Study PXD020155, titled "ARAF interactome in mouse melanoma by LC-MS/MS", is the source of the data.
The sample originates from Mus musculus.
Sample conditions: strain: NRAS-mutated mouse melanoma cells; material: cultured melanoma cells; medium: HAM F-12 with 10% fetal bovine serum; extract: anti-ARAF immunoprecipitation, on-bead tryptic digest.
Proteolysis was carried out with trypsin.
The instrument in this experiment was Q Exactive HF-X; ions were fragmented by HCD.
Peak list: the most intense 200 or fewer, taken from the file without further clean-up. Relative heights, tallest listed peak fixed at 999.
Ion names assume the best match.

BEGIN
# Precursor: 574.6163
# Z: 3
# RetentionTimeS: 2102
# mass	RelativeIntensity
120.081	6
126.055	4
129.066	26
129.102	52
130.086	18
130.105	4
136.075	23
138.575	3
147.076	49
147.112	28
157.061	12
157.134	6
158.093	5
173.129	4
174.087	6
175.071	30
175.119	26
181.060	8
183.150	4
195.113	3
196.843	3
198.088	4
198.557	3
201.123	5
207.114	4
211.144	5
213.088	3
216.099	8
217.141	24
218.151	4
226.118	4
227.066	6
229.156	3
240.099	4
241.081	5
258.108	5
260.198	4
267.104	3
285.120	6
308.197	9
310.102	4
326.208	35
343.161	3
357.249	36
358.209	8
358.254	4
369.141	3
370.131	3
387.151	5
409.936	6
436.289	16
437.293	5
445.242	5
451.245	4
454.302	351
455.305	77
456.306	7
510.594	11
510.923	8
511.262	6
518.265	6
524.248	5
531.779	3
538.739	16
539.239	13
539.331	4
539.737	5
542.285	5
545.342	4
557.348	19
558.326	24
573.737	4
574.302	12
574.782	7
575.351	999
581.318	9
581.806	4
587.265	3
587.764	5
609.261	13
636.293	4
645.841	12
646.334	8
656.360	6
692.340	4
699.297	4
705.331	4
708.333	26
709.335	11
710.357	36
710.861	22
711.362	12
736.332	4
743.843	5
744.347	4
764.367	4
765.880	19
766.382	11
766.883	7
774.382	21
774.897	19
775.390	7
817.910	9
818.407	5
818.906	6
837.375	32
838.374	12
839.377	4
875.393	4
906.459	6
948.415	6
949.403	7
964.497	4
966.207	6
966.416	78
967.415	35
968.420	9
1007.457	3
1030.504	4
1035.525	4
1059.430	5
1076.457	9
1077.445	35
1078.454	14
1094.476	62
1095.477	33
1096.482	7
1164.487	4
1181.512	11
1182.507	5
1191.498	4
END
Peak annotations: 454.302 -> y4; 455.305 -> y4 iso1; 129.102 -> y1-18; 147.076 -> a2; 357.249 -> y3; 710.357 -> y12^2; 175.071 -> b2; 147.112 -> y1; 136.075 -> immonium Y; 710.861 -> y12^2 iso1; 774.382 -> y13^2; 765.880 -> y13-17^2; 130.086 -> y1-17; 436.289 -> y4-18; 645.841 -> y11^2; 711.362 -> y12^2 iso2; 157.061 -> b2-18; 766.382 -> y13-17^2 iso1; 581.318 -> y10^2; 308.197 -> PPL internal; 817.910 -> y14^2; 216.099 -> SQ internal; 456.306 -> y4 iso2; 766.883 -> y13-17^2 iso2; 656.360 -> y6; 285.120 -> b3-18; 906.459 -> y8; 818.906 -> y14^2 iso2; 258.108 -> QE internal; 818.407 -> y14^2 iso1; 437.293 -> y4-18 iso1; 387.151 -> QEE internal; 211.144 -> PL internal; 260.198 -> y2; 198.088 -> SQ-18 internal; 358.254 -> y3 iso1; 240.099 -> QE-18 internal; 130.105 -> y1-18 iso1; 183.150 -> PL-28 internal; 531.779 -> y9^2; 195.113 -> PP internal; 213.088 -> DP internal; 369.141 -> QEE-18 internal
Interpretation: SSQEEVRSYSDPPLK
Assignment confidence: 99%
Modified residues: none
Chemical formula: C73H116N20O28
Monoisotopic mass: 1720.8268 Da
Precursor error: +0.2 ppm
Matched intensity: 34%
Backbone bonds with an ion: 12 of 14
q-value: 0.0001
Species: Mus musculus